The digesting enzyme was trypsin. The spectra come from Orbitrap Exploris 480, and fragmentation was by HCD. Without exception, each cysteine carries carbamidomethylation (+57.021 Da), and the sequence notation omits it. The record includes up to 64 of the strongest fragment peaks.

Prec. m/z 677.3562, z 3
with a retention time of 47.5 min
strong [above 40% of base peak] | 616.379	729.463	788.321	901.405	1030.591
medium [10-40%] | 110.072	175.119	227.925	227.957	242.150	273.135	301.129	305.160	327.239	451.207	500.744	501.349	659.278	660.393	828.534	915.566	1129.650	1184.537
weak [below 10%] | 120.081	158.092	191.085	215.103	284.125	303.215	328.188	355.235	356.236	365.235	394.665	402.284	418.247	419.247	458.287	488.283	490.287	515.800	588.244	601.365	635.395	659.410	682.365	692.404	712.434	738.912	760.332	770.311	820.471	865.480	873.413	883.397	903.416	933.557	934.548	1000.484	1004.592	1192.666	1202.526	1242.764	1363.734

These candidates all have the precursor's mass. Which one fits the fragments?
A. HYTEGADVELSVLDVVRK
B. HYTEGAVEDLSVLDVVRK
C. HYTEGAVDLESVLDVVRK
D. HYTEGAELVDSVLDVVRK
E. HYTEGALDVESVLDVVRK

Answer: D
Totals of matched b and y ions: 14 for A, 14 for B, 14 for C, 23 for D and 14 for E.

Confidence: 99%
Assignments:
imm. H 110.072
int. VD 215.103
a2 273.135
b2 301.129
y2 303.215
int. LVD 328.188
y6++ 365.235
b7++ 394.665
y3 402.284
b8++ 451.207
y8++ 458.287
b9++ 500.744
y4 501.349
y9++ 515.800
b5 588.244
y5 616.379
b6 659.278
y6-NH3 712.434
y6 729.463
a7 760.332
b7-H2O 770.311
b7 788.321
y7 828.534
y16++ 865.480
a8 873.413
b8-H2O 883.397
b8 901.405
y8 915.566
b9 1000.484
y9 1030.591
y10 1129.650
b11-H2O 1184.537
b11 1202.526